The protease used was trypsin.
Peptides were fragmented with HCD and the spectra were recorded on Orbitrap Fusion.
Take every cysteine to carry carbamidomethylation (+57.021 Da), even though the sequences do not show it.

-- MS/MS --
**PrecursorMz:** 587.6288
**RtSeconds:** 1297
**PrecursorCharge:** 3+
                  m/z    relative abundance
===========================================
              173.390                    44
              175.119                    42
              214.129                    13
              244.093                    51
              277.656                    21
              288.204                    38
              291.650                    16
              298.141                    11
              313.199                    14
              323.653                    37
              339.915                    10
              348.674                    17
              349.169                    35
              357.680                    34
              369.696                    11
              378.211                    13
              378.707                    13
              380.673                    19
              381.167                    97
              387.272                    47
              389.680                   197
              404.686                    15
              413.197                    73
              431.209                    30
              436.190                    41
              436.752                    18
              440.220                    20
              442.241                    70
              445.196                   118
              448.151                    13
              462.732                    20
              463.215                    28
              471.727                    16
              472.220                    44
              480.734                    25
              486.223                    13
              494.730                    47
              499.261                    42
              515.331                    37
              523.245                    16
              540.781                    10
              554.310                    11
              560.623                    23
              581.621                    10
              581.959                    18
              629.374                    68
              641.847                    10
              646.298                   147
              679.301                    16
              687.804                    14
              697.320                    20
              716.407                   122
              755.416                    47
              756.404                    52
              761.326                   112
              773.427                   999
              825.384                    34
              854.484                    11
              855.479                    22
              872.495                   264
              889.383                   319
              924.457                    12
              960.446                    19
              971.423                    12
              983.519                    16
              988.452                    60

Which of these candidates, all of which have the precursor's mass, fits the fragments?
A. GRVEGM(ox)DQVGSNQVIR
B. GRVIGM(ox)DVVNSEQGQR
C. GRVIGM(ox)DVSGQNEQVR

Result: A, GRVEGM(ox)DQVGSNQVIR.

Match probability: 0.99
Peak labels:
175.119	y1
288.204	y2
387.272	y3
515.331	y4
629.374	y5
716.407	y6
773.427	y7
872.495	y8
436.752	y8^2
214.129	b2
313.199	b3
442.241	b4
499.261	b5
646.298	b6
323.653	b6^2
761.326	b7
381.167	b7^2
889.383	b8
445.196	b8^2
988.452	b9
494.730	b9^2
523.245	b10^2
687.804	b13^2
755.416	y7-18
756.404	y7-17
378.211	y7-18^2
378.707	y7-17^2
854.484	y8-18
983.519	y9-17
825.384	b8-64
436.190	b8-18^2
924.457	b9-64
971.423	b9-17
679.301	b13-17^2
581.621	precursor-18^3
581.959	precursor-17^3
244.093	DQ internal
448.151	GM(ox)DQ internal